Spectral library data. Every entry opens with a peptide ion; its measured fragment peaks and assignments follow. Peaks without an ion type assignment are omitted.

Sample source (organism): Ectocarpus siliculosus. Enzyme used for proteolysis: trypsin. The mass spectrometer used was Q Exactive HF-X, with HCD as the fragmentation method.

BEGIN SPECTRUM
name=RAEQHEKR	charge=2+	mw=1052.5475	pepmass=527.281
# Peak m/z	norm. int. (%)	Ion
84.082	11	Imm-K-NH3
110.072	5	Imm-H
112.088	7	Imm-R-NH3
157.110	9	y_1-H2O
158.093	5	y_1-NH3
175.120	100	y_1
286.187	7	y_2-NH3
303.215	68	y_2
357.190	8	b_3
440.231	7	b_7²⁺
449.233	11	y_7²⁺
518.284	11	prec-H2O²⁺
518.770	91	prec-NH3²⁺
622.307	7	b_5
697.376	7	y_5
723.354	10	a_6
751.354	39	b_6
862.415	5	b_7-NH3
879.449	26	b_7
897.468	9	y_7
END SPECTRUM
Certainty: 0.95

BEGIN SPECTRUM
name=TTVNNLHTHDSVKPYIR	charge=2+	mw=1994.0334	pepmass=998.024
# Peak m/z	norm. int. (%)	Ion
175.120	20	y_1
185.092	3	b_2-H2O
203.103	5	b_2
284.160	5	b_3-H2O
288.203	3	y_2
328.162	3	internal VNN
513.234	4	b_5-NH3
530.254	6	b_5
531.290	4	y_4-NH3
548.319	52	y_4
608.318	6	y_10²⁺
615.349	3	a_6
625.335	3	b_6-H2O
626.316	6	b_6-NH3
643.341	10	b_6
667.849	5	y_11-H2O²⁺
676.414	17	y_5
676.859	11	y_11²⁺
733.398	8	y_12²⁺
752.406	9	a_7
762.392	3	b_7-H2O
763.379	3	b_7-NH3
775.483	4	y_6
780.400	15	b_7
790.418	10	y_13²⁺
838.442	4	y_14-H2O²⁺
838.932	4	y_14-NH3²⁺
847.443	17	y_14²⁺
862.514	39	y_7
881.448	14	b_8
888.462	3	y_15-NH3²⁺
896.973	10	y_15²⁺
947.504	4	y_16²⁺
977.541	19	y_8
989.021	55	prec-H2O²⁺
989.515	100	prec-NH3²⁺
1000.497	4	b_9-H2O
1018.504	5	b_9
1114.600	34	y_9
1133.531	17	b_10
1215.649	43	y_10
1319.624	8	b_12
1334.699	4	y_11-H2O
1352.707	41	y_11
1429.713	3	b_13-H2O
1430.708	3	b_13-NH3
1447.733	18	b_13
1465.797	7	y_12
1579.826	3	y_13
1693.864	4	y_14
1820.939	5	b_16
END SPECTRUM
Certainty: 0.99